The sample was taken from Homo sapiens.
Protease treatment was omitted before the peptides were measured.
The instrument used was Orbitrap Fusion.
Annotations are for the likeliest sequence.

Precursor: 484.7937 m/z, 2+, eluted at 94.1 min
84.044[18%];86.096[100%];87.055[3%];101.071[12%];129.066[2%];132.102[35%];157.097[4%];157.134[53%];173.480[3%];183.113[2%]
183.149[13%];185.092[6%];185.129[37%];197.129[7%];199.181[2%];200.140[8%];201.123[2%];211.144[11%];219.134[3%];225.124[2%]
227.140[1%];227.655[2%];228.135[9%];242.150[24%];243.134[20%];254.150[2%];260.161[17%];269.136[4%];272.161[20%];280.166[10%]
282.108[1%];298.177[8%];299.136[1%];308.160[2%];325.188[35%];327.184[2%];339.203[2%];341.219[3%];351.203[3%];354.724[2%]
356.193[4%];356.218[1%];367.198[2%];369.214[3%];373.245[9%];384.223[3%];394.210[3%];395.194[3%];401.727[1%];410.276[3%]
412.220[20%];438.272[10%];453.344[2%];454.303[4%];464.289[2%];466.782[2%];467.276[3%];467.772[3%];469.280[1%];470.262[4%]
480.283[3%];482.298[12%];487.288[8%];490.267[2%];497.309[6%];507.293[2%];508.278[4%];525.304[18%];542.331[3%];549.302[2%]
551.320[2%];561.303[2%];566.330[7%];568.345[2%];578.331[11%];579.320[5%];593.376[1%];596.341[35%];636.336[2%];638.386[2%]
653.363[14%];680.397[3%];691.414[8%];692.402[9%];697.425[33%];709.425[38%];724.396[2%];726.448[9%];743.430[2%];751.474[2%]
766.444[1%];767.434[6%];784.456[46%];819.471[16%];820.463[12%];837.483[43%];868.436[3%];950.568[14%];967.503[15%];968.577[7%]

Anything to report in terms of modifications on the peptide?
The answer is no.

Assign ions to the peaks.
ion	m/z
y1 +L	132.102
y2 +Q	260.161
y3 +I	373.245
y4 +N	487.288
y6 +PI	697.425
y7 +S	784.456
b2 +AL	185.129
b3 +S	272.161
b4 +P	369.214
b5 +I	482.298
b6 +N	596.341
b7 +I	709.425
b8 +Q	837.483
y2-H2O	242.150
y2-NH3	243.134
y3-NH3	356.218
y4-H2O	469.280
y4-NH3	470.262
y6-NH3	680.397
y7-H2O	766.444
y7-NH3	767.434
b3-H2O	254.150
b4-H2O	351.203
b5-H2O	464.289
b6-H2O	578.331
b6-NH3	579.320
b7-H2O	691.414
b7-NH3	692.402
b8-H2O	819.471
b8-NH3	820.463
a2	157.134
a4	341.219
a5	454.303
a6	568.345
parent	968.577
SP-CO internal	157.097
LS-H2O internal	183.113
PI-CO internal	183.149
SP internal	185.092
IN-CO internal	200.140
LS internal	201.123
PI internal	211.144
IN internal	228.135
LSP-H2O internal	280.166
LSP internal	298.177
PIN internal	325.188
NIQ internal	356.193
SPIN internal	412.220
PINI internal	438.272
PINIQ internal	566.330
imm. Q-NH3	84.044
imm. L/I	86.096
imm. N	87.055
imm. Q	101.071

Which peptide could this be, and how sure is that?
ALSPINIQL (0.99)

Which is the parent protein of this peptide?
WD repeat-containing and planar cell polarity effector protein fritz homolog (WDPCP, O95876), residues 407 to 415.

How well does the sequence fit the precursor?
Taking 484.7924 as the calculated m/z, the error equals +2.7 ppm.